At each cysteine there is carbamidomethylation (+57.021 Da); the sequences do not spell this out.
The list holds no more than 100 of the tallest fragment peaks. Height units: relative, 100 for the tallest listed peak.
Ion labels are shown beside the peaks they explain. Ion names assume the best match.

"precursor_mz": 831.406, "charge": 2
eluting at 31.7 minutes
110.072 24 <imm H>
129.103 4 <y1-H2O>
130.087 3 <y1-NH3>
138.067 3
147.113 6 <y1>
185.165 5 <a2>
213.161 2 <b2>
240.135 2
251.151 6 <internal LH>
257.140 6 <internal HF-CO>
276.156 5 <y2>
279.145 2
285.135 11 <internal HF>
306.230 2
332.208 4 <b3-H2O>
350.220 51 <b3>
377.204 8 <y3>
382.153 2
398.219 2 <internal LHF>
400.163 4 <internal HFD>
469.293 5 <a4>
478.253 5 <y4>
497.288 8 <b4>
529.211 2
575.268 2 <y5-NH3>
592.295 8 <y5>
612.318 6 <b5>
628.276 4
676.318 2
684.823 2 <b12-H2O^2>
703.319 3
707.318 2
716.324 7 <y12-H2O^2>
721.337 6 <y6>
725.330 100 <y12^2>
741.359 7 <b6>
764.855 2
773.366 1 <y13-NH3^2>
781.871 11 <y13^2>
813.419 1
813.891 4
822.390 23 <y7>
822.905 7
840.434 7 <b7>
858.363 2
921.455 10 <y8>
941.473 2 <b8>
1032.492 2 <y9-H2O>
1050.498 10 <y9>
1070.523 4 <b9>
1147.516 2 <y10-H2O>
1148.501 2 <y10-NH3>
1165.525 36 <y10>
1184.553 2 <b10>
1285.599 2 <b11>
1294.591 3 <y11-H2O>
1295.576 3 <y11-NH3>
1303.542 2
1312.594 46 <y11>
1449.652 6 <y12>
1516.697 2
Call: VLHFDQ[Deamidated]VTENTTEK, probability 99%
PTMs: deamidation on Q6
Formula: C72H112N18O27
Calculated monoisotopic mass: 1660.7944 Da
Backbone bonds with an ion: 13 of 13
Residues the ladder does not order: none

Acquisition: The biological material was derived from Homo sapiens. Peptides were generated by digestion with trypsin. Fragmented by HCD.